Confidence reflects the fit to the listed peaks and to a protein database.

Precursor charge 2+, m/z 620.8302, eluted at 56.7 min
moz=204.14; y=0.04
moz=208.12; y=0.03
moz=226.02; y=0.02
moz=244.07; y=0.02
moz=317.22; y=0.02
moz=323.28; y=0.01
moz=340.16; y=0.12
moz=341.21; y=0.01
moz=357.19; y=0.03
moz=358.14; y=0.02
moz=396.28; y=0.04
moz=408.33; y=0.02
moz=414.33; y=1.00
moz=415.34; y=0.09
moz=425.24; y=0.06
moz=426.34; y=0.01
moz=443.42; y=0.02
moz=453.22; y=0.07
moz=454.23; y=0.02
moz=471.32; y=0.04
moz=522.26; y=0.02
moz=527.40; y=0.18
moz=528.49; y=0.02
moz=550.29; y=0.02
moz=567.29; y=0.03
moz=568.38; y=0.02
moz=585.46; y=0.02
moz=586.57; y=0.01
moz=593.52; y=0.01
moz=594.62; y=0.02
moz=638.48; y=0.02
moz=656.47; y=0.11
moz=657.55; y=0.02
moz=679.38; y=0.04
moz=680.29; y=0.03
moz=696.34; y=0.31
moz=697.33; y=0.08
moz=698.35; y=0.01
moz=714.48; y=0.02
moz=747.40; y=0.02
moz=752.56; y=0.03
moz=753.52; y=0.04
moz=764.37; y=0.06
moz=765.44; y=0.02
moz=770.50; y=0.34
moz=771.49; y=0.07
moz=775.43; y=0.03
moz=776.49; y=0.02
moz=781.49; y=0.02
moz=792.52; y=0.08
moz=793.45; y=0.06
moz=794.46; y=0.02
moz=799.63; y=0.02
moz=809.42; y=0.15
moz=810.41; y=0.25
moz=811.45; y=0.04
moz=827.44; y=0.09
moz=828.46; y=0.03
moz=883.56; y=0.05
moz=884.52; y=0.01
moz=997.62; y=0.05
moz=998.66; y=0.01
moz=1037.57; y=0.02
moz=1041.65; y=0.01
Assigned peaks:
y2 +GK	204.14
y3 +L	317.22
y4 +P	414.33
y5 +I	527.40
y6 +E	656.47
y7 +N	770.50
y8 +L	883.56
y9 +N	997.62
b2 +EN	244.07
b4 +NL	471.32
b7 +NEI	827.44
b9 +PL	1037.57
y4-18	396.28
y7-18	752.56
y7-17	753.52
b3-18	340.16
b4-18	453.22
b5-18	567.29
b6-18	696.34
b7-18	809.42
b7-17	810.41
y4 13C	415.34
y5 13C	528.49
y6 13C	657.55
y7 13C	771.49
b7-17 13C	811.45
b7 13C	828.46
y8 13C	884.52
y9 13C	998.66
Leading candidate: ENNLNEIPLGK
Posterior probability: 99%
Competing matches: n/a
Chemical formula: C53H89N15O19
Monoisotopic mass: 1239.6459 Da
Mass error: -0.1 ppm
Cleavages seen: 8 of 10
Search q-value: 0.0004
Neutral mass: 1239.646 Da

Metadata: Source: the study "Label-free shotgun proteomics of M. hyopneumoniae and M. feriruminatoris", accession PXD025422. Species listed for the study: Mesomycoplasma hyopneumoniae 232 and Mycoplasma feriruminatoris. Sample conditions: strain: 232; material: cells; medium: Hayflick medium without glucose with 0.5% sodium pyruvate; time: 48 h growth. Digestion enzyme: trypsin. Spectra were acquired by CID fragmentation; the instrument was LTQ Orbitrap Velos. Fragment m/z values are accurate only to about 0.5.